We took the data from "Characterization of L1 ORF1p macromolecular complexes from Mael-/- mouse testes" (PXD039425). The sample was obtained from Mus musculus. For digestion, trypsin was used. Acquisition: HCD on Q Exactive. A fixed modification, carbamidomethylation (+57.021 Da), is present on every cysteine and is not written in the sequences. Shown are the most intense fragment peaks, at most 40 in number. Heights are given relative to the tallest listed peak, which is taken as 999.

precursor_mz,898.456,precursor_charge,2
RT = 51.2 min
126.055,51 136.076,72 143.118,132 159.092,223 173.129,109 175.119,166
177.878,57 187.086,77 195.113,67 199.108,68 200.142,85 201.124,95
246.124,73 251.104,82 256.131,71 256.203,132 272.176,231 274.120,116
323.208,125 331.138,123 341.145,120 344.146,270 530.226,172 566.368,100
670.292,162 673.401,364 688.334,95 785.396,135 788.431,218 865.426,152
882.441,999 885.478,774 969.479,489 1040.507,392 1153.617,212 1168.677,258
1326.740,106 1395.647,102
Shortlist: {"WLDDLLASPPPNSGSAR": 0.99}
Formula: C79H122N22O26; Calculated monoisotopic mass: 1794.8901 Da; Protein's organism: Mus musculus
Peaks accounted for:
159.092	immonium W
175.119	y1
195.113	internal PP
256.131	internal ASP
272.176	a2
344.146	internal LDD
530.226	b4
688.334	y7
785.396	y8
865.426	y9-NH3
882.441	y9
969.479	y10
1040.507	y11
1153.617	y12